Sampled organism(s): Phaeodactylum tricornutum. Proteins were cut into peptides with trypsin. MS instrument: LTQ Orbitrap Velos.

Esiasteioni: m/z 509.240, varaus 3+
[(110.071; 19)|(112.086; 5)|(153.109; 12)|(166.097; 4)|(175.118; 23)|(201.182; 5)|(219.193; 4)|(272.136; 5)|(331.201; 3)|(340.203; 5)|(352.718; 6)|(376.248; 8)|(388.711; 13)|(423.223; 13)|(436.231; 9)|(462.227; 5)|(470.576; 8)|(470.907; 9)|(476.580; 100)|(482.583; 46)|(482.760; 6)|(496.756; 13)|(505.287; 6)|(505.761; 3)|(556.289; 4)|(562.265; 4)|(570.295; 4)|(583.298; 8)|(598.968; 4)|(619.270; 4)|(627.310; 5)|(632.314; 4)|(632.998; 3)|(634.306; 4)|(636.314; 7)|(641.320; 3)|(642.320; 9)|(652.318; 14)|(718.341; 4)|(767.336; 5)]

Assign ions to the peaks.
| m/z | ion |
|---|---|
| 175.118 | y1 |
| 436.231 | y3 |
| 583.298 | y4 |
| 376.248 | b1 |
| 505.287 | b2 |
| 331.201 | b3^2 |
| 388.711 | b4^2 |
| 619.270 | b7^2 |
| 272.136 | y2-17 |
| 652.318 | y5-98 |
| 767.336 | y6-98 |
| 462.227 | y7-98^2 |
| 423.223 | b5-98^2 |
| 496.756 | b6-98^2 |
| 570.295 | b7-98^2 |
| 627.310 | b8-98^2 |
| 476.580 | parent-98^3 |
| 112.086 | immonium R-17 |

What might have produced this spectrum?
(+304.21)-AERDS(+79.97)FFNR 99%

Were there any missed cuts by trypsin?
Cleavage was missed after R3, for a total of 1.

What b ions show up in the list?
b1, b2, b3, b4 and b7.

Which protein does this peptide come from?
W2 domain-containing protein (PHATRDRAFT_44383, B7FTX2), residues 440 to 448.

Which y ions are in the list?
y1, y3 and y4.